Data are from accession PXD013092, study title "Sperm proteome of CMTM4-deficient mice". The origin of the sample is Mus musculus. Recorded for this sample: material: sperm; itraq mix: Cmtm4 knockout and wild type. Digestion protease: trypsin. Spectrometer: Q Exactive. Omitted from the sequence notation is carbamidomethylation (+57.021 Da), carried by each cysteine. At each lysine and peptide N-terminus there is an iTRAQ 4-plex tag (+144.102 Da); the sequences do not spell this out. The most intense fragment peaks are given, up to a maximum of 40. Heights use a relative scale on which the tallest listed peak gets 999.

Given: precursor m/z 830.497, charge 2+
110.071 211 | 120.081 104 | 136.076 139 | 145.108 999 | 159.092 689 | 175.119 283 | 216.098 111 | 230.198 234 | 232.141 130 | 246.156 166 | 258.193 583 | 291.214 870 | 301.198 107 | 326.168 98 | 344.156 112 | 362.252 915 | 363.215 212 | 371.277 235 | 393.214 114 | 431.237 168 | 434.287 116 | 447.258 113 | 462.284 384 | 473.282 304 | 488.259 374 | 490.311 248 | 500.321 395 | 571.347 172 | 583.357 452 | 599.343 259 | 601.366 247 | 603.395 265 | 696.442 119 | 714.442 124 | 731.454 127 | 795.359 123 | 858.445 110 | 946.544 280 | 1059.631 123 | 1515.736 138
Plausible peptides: {"IIETLSQQLQAK": 0.99}
Elemental formula: C68[13C]6H130N18[15N]2O22
Calculated monoisotopic mass: 1658.9811 Da
Intensity explained: 60%
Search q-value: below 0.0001
Order taken from the database: S6-Q7
Annotation:
110.071 211 (unknown) | 120.081 104 (unknown) | 136.076 139 (unknown) | 145.108 999 (intact tag) | 159.092 689 (unknown) | 175.119 283 (unknown) | 216.098 111 (internal SQ) | 230.198 234 (a1) | 232.141 130 (unknown) | 246.156 166 (unknown) | 258.193 583 (b1) | 291.214 870 (y1) | 301.198 107 (unknown) | 326.168 98 (unknown) | 344.156 112 (internal SQQ) | 362.252 915 (y2) | 363.215 212 (unknown) | 371.277 235 (b2) | 393.214 114 (unknown) | 431.237 168 (unknown) | 434.287 116 (unknown) | 447.258 113 (unknown) | 462.284 384 (unknown) | 473.282 304 (y3-NH3) | 488.259 374 (unknown) | 490.311 248 (y3) | 500.321 395 (b3) | 571.347 172 (unknown) | 583.357 452 (b4-H2O) | 599.343 259 (unknown) | 601.366 247 (b4) | 603.395 265 (y4) | 696.442 119 (b5-H2O) | 714.442 124 (unknown) | 731.454 127 (y5) | 795.359 123 (unknown) | 858.445 110 (unknown) | 946.544 280 (y7) | 1059.631 123 (y8) | 1515.736 138 (unknown)